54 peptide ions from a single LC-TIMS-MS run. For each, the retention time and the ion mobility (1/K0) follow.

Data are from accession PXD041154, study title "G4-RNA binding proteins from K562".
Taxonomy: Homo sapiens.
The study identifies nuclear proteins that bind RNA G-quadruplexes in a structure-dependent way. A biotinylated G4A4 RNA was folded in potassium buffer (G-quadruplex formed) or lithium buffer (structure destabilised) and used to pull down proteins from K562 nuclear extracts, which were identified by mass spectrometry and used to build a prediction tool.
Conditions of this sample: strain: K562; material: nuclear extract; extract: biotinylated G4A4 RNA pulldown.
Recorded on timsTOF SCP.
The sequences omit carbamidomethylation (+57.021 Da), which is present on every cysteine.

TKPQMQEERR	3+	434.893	5.2	0.713
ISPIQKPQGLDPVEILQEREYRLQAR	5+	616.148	30.1	0.887
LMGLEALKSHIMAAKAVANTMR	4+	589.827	32.9	0.871
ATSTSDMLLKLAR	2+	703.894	27.3	1.021
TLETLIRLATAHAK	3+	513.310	32.4	0.795
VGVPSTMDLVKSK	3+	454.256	21.3	0.773
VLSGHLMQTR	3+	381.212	14.7	0.742
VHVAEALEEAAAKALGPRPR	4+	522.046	30.9	0.809
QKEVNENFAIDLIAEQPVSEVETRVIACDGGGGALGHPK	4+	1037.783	37.4	1.201
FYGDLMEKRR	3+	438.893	17.2	0.711
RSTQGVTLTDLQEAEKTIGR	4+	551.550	27.6	0.823
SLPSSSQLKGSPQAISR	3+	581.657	16.6	0.798
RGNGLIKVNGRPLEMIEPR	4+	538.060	22.7	0.848
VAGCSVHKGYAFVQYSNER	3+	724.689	17.4	0.931
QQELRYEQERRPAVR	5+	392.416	11.1	0.724
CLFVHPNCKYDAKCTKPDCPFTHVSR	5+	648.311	17.5	0.922
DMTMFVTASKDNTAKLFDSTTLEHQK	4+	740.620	33.3	0.959
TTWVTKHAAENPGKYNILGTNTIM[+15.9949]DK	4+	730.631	21.5	0.982
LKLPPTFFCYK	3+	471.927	30.6	0.770
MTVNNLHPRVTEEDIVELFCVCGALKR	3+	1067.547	37.3	1.200
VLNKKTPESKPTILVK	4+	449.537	11.6	0.814
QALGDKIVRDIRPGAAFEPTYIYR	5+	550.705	28.8	0.856
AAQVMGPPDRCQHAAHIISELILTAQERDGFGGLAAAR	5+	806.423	39.0	1.001
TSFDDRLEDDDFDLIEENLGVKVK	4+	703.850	39.3	0.925
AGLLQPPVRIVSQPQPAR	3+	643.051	24.9	0.866
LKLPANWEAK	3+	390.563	21.9	0.738
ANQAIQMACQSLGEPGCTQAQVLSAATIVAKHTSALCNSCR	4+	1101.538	37.1	1.022
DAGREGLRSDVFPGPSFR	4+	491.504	24.4	0.827
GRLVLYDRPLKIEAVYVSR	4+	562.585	26.4	0.881
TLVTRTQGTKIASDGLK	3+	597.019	14.8	0.903
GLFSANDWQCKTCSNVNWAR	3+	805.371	29.7	0.911
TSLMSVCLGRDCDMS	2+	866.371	28.2	1.054
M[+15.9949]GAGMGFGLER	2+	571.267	23.6	0.866
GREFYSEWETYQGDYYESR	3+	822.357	30.0	0.910
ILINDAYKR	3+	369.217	16.5	0.709
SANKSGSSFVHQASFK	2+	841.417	13.4	1.048
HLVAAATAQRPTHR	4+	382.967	7.4	0.687
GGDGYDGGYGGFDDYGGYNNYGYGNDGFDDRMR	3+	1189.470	31.2	1.019
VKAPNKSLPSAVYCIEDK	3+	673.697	20.1	0.846
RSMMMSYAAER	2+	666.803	17.2	0.965
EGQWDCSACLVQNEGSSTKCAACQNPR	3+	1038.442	20.6	0.999
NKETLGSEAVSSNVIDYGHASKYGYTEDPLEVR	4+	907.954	26.7	1.029
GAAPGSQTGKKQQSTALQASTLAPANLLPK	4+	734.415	25.4	0.984
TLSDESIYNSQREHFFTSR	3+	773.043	24.0	0.966
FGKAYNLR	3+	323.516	14.0	0.680
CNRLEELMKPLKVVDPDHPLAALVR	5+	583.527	34.3	0.935
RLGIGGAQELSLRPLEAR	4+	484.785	25.6	0.821
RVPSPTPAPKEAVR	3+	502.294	9.7	0.857
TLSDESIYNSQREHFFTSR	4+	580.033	24.0	0.827
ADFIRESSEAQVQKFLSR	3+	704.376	29.3	0.947
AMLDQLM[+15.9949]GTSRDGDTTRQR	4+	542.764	17.1	0.828
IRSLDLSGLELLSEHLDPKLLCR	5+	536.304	41.5	0.827
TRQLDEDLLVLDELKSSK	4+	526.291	31.6	0.816
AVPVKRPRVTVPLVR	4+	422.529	16.5	0.764